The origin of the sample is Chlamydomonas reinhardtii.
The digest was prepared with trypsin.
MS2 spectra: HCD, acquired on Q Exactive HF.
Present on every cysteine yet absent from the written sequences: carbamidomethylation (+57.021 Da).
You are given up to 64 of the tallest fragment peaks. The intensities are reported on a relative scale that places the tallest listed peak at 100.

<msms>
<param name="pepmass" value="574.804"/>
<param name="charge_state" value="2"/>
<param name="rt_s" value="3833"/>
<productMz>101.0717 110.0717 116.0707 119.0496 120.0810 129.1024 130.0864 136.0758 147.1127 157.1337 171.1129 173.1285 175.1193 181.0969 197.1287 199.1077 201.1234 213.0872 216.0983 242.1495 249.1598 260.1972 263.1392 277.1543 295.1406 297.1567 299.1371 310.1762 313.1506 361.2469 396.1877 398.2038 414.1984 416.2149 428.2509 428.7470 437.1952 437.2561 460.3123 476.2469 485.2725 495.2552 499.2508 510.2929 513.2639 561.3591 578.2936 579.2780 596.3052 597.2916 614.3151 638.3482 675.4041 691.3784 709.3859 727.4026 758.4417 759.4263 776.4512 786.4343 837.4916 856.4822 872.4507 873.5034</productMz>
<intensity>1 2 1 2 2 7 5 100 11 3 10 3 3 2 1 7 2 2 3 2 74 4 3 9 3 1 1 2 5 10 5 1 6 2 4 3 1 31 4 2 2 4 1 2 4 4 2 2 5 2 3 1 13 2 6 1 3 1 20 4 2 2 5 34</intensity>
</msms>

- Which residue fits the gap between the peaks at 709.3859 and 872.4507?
  The residue mass of tyrosine (Y) is 163.0633, which matches the gap of 163.0648.

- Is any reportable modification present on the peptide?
  No reportable modification.

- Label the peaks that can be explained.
  147.1127 (y1); 310.1762 (y2); 510.2929 (y4); 638.3482 (y5); 709.3859 (y6); 872.4507 (y7); 277.1543 (b2); 129.1024 (y1-H2O); 130.0864 (y1-NH3); 691.3784 (y6-H2O); 249.1598 (a2); 173.1285 (internal-SL-CO); 201.1234 (internal-SL); 216.0983 (internal-QS); 101.0717 (imm. Q); 136.0758 (imm. Y)

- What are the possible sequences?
  LYYAQSLYK (confidence 99%)